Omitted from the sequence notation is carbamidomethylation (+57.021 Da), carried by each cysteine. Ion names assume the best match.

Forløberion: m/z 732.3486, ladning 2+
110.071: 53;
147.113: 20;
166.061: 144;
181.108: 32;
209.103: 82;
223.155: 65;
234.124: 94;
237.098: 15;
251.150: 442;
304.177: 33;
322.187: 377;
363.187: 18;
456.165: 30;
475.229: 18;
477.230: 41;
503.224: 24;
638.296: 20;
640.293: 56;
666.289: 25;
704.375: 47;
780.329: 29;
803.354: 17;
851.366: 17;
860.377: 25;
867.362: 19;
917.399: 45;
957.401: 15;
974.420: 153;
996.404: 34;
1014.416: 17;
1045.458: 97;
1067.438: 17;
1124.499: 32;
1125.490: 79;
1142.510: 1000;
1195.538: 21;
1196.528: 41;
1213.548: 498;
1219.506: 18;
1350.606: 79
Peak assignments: 147.113 -> y1 +K | 363.187 -> y3 +SE | 477.230 -> y4 +N | 640.293 -> y5 +Y | 803.354 -> y6 +Y | 860.377 -> y7 +G | 917.399 -> y8 +G | 974.420 -> y9 +G | 1045.458 -> y10 +A | 1142.510 -> y11 +P | 1213.548 -> y12 +A | 1350.606 -> y13 +H | 251.150 -> b2 +IH | 322.187 -> b3 +A | 957.401 -> y9-NH3 | 1124.499 -> y11-H2O | 1125.490 -> y11-NH3 | 1195.538 -> y12-H2O | 1196.528 -> y12-NH3 | 304.177 -> b3-H2O | 223.155 -> a2 | 181.108 -> HA-CO internal | 209.103 -> HA internal | 503.224 -> PAGGGY internal | 110.071 -> imm. H
Suggested sequence: IHAPAGGGYYNSEK
Conf.: confident, 99%
Modified residues: none; Monoisotopic mass: 1462.6841 Da; Mass error: -1.0 ppm; Intensity explained: 86%; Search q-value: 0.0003; Neutral mass: 1462.683 Da

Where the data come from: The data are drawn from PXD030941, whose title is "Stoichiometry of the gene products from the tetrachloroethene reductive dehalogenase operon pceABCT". Proteins were subjected to digestion with trypsin. Tandem mass spectra were obtained on Orbitrap Exploris 480.